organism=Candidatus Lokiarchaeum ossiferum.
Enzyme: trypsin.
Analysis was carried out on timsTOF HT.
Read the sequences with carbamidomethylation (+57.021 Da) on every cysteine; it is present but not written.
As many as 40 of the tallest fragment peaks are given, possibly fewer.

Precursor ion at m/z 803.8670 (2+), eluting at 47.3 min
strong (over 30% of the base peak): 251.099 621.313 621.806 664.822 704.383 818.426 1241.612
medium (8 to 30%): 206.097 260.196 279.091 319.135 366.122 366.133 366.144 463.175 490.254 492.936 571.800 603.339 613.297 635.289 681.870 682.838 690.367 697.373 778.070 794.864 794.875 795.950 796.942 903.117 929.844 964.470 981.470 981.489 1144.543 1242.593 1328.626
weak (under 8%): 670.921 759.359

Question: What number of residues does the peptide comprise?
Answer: It contains 13 residues.

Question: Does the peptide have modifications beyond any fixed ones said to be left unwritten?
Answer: Yes. Modification list: deamidation on N1.

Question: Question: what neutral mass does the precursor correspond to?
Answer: From (m/z − 1.00728) × 2 we get 1605.719 Da.

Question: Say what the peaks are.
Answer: a2 = 251.10, y2 = 260.20, b3 = 366.13, b4 = 463.18, y4 = 490.25, y5 = 603.34, y10++ = 621.31, y11++ = 664.82, y6 = 704.38, prec-H2O++ = 794.86, y7 = 818.43, y8-NH3 = 964.47, y8 = 981.49, y9 = 1144.54, y10 = 1241.61, y11 = 1328.63

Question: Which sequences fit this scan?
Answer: N[Deamidated]YSPYYNTIDDLK, strong